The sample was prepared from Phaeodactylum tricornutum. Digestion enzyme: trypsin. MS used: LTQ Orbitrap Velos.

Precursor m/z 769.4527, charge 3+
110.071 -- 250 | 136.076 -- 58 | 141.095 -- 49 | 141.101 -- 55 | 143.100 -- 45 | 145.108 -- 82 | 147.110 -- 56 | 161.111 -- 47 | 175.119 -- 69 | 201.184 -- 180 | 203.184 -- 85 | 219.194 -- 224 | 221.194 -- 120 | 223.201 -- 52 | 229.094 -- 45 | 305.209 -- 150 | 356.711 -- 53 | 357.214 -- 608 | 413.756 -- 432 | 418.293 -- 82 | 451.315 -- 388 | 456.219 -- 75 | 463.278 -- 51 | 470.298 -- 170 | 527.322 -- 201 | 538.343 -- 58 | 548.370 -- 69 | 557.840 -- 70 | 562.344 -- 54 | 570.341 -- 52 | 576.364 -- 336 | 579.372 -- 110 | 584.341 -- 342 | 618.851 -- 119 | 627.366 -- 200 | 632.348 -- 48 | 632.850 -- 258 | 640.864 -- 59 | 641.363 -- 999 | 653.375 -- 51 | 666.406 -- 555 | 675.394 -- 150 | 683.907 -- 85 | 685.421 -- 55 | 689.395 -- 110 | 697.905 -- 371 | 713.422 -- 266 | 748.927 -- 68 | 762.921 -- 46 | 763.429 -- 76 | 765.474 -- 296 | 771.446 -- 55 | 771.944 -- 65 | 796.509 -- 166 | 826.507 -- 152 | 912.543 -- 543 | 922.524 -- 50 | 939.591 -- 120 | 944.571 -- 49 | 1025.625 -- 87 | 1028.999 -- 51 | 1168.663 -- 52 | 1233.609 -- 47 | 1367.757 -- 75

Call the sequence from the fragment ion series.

The neutral mass calculated from the precursor m/z 769.4527 and charge 3+ is 2305.336 Da.

y series, read from the C-terminus, starting from water plus a proton (19.018):
y1 451.315: +432.297 = K(+304.21)
y2 579.372: +128.057 = Q
y3 666.406: +87.034 = S
y4 765.474: +99.068 = V
y5 912.543: +147.069 = F
y6 1025.625: +113.082 = L/I
y(n) 1367.757: +342.132 = unidentified residues
Subtracting the last y ion from MH+: 938.59 = unidentified residues

From a start of one proton (1.007), the b ions read from the N-terminal end:
b2 463.278: +462.271 = maybe A + S, or G + T, after taking off the terminal +304.21; order not shown
b3 576.364: +113.086 = L/I
b4 713.422: +137.058 = H
b5 826.507: +113.085 = L/I
b6 939.591: +113.084 = L/I

From these steps alone: <462.271>LHLL<342.132>LFVSQK[+304.2054]. Leu and Ile weigh the same, so both are written L.

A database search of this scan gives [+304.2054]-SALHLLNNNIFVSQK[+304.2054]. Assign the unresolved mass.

- [+304.2054]-SA: calculated 462.275, observed 462.271
- NNN: calculated 342.129, observed 342.132
Whole peptide: calculated 2305.337 Da, measured 2305.336.

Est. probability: 0.99
Ion assignments: 641.36 is b9++ | 357.21 is b4++ | 666.41 is y3+ | 912.54 is y5+ | 413.76 is b5++ | 451.32 is y1+ | 697.91 is b10++ | 584.34 is b8++ | 576.36 is b3+ | 765.47 is y4+ | 713.42 is b4+ | 632.85 is b9-NH3++ | 110.07 is H immonium | 527.32 is b7++ | 627.37 is y8++ | 470.30 is b6++ | 826.51 is b5+ | 305.21 is intact tag | 939.59 is b6+ | 618.85 is y8-NH3++ | 689.40 is b10-NH3++ | 579.37 is y2+ | 1025.63 is y6+ | 763.43 is b11-NH3++ isotope | 1367.76 is y9+ | 456.22 is internal-LNNN | 548.37 is a3+ | 771.94 is b11++ isotope | 771.45 is b11++ | 562.34 is y2-NH3+ | 570.34 is y7++ | 463.28 is b2+ | 762.92 is b11-NH3++ | 229.09 is internal-NN